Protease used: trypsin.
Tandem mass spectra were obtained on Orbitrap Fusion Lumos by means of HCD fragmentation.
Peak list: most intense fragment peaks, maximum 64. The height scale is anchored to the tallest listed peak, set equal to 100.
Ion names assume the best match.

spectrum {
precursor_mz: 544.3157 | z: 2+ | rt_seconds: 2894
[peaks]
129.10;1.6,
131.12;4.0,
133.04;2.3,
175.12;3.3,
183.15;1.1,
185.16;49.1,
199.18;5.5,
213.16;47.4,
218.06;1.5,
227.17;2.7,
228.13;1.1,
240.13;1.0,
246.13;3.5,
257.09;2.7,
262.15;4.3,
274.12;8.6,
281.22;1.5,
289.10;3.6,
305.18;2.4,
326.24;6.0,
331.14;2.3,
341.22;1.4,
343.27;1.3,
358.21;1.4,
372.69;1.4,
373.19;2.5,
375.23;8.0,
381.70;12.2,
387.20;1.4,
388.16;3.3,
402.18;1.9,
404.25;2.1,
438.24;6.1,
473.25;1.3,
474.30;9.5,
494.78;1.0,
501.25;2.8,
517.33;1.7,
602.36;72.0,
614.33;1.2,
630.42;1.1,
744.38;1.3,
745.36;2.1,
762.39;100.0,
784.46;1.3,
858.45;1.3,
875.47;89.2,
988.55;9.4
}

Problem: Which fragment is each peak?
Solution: 175.12 [y1 +R], 262.15 [y2 +S], 375.23 [y3 +L], 474.30 [y4 +V], 602.36 [y6 +GA], 762.39 [y7 +C[+57.0215]], 381.70 [y7^2], 875.47 [y8 +L], 438.24 [y8^2], 988.55 [y9 +L], 494.78 [y9^2], 213.16 [b2 +VL], 326.24 [b3 +L], 614.33 [b6 +C[+57.0215]GA], 358.21 [y3-17], 744.38 [y7-18], 745.36 [y7-17], 372.69 [y7-18^2], 373.19 [y7-17^2], 858.45 [y8-17], 185.16 [a2], 199.18 [int LL-28], 218.06 [int C[+57.0215]G], 227.17 [int LL], 228.13 [int GAV], 246.13 [int LC[+57.0215]-28], 274.12 [int LC[+57.0215]], 289.10 [int C[+57.0215]GA], 331.14 [int LC[+57.0215]G], 341.22 [int GAVL], 387.20 [int LLC[+57.0215]], 388.16 [int C[+57.0215]GAV], 402.18 [int LC[+57.0215]GA], 133.04 [Imm-C(cam)]

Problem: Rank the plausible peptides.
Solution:
1. VLLC[+57.0215]GAVLSR (prob. 99%)

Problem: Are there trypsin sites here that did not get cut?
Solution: Zero missed sites.

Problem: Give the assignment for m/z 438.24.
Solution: The m/z 438.24 peak is y8^2, meaning the last 8 residues (LCGAVLSR), charge 2+.